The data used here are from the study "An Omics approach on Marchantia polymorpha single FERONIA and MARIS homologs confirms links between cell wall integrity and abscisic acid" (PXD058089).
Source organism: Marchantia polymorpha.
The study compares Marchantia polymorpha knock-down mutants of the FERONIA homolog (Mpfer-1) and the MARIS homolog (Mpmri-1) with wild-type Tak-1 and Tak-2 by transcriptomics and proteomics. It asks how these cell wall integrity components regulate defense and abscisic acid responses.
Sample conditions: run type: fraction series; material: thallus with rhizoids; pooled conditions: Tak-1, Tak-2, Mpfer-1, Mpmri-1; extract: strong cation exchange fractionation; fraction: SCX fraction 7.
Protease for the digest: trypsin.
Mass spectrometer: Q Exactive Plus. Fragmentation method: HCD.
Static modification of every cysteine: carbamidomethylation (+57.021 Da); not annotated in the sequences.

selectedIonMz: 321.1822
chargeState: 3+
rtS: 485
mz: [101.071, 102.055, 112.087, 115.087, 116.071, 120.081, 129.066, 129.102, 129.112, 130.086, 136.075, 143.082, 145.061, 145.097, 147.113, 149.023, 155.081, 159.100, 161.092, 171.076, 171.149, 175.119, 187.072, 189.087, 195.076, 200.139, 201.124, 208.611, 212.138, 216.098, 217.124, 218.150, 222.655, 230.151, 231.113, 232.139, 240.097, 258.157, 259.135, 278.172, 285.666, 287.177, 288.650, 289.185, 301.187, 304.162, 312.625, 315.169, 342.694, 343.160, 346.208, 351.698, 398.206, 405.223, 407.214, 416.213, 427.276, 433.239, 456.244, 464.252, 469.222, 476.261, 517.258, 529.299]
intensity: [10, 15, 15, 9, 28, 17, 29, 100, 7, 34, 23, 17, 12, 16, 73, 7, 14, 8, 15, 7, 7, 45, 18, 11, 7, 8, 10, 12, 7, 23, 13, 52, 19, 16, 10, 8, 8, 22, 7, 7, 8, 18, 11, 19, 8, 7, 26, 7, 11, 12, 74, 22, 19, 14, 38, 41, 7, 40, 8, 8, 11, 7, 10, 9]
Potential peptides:
1) TKADLSGAAK	99%
Mods: none
Elemental formula: C40H72N12O15
Calculated monoisotopic mass: 960.5240 Da
Bonds covered: 8 of 9
Protein: proline--tRNA ligase (AXG93_4448s1320, A0A176VDQ2)
Position in protein: 497-506
Taxon: Marchantia polymorpha
Observed mass: 960.525 Da
Stretches of unproven order: T1-K2
Fragment ions: 129.102 y1-H2O; 346.208 y4; 147.113 y1; 218.150 y2; 416.213 b4; 433.239 y5; 130.086 y1-NH3; 216.098 internal SGA; 398.206 b4-H2O; 289.185 y3; 145.097 y3²⁺; 230.151 b2; 217.124 y5²⁺; 208.611 b4²⁺; 201.124 y2-NH3; 529.299 b5; 200.139 y2-H2O; 301.187 b3; 212.138 b2-H2O